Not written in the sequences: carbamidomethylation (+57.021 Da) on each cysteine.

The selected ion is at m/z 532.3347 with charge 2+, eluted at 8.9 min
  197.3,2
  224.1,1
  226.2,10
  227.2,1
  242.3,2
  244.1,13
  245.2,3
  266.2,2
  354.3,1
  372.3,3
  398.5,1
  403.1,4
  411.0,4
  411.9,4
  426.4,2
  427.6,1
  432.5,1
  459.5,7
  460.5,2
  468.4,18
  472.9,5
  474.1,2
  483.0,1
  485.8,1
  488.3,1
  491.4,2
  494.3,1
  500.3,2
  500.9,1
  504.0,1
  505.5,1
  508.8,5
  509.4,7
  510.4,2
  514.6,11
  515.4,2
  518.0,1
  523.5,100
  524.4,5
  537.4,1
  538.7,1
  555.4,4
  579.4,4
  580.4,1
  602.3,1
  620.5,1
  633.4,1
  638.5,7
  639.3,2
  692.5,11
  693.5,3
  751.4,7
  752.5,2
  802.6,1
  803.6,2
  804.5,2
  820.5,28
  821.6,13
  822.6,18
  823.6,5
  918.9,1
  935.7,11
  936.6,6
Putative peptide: KLALEHKPK
Match confidence: confident, 99%
Molecular formula: C49H86N14O12; Monoisotopic mass: 1062.6550 Da; Error: -0.1 ppm; Bonds covered: 7 of 8; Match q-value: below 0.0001; Protein match: Serine hydroxymethyltransferase (glyA, A6QIV7); Location: 157-165; Organism: Staphylococcus aureus; Measured neutral mass: 1062.655 Da; Residues whose order the peaks leave open: P8-K9
Annotation: 226.2 -> y2-H2O, 242.3 -> b2, 244.1 -> y2, 372.3 -> y3, 411.9 -> y7++, 426.4 -> b4, 468.4 -> y8++, 491.4 -> y4-H2O, 509.4 -> y4, 510.4 -> y4 M+1, 523.5 -> prec-H2O++, 555.4 -> b5, 638.5 -> y5, 639.3 -> y5 M+1, 692.5 -> b6, 693.5 -> b6 M+1, 751.4 -> y6, 752.5 -> y6 M+1, 803.6 -> b7-NH3, 820.5 -> b7, 821.6 -> b7 M+1, 822.6 -> y7, 823.6 -> y7 M+1, 935.7 -> y8, 936.6 -> y8 M+1

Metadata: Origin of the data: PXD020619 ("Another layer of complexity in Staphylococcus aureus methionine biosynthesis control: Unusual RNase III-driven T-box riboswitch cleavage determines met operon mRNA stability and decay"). Sample species: Staphylococcus aureus subsp. aureus str. Newman. Recorded for this sample: strain: Newman; material: cells; medium: chemically defined medium without methionine; treatment: methionine addition after methionine deprivation; dose: 10 mM methionine; time: 240 min after methionine addition; method: Orbitrap Elite, label-free. Proteins were subjected to digestion with trypsin. Fragmentation mode: CID. Low-resolution MS/MS; allow 0.5 m/z on fragment masses.